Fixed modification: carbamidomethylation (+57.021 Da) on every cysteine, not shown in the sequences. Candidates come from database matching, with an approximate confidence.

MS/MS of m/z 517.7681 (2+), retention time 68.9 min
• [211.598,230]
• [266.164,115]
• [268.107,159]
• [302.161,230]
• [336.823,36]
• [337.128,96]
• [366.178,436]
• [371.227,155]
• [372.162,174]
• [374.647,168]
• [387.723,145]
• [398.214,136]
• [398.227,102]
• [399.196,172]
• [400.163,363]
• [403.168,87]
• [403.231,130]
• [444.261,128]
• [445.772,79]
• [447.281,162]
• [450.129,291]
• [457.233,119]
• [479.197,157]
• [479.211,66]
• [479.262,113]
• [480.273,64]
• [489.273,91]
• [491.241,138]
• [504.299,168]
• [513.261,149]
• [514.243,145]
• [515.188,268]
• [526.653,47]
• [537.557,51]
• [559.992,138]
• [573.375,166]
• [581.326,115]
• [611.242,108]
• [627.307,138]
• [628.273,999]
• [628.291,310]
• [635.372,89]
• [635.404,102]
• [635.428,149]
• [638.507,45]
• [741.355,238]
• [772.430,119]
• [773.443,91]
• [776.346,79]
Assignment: DFHIDLFK
Probability: 0.95
Mods: none; Monoisotopic mass: 1033.5233 Da; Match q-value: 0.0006; Precursor neutral mass: 1033.522 Da; Residues the ladder does not order: D1-F2, I4-D5, F7-K8
Peak annotations: 635.372 (y5), 772.430 (y6), 400.163 (b3), 628.273 (b5), 741.355 (b6), 372.162 (a3), 366.178 (HID internal), 479.262 (HIDL internal)

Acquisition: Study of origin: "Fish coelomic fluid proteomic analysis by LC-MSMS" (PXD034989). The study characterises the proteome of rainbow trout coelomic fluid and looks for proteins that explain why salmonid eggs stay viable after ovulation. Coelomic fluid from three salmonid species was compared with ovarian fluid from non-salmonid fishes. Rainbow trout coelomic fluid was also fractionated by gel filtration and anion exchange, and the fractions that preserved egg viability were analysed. Protein cleavage by trypsin. Instrument used: timsTOF Pro.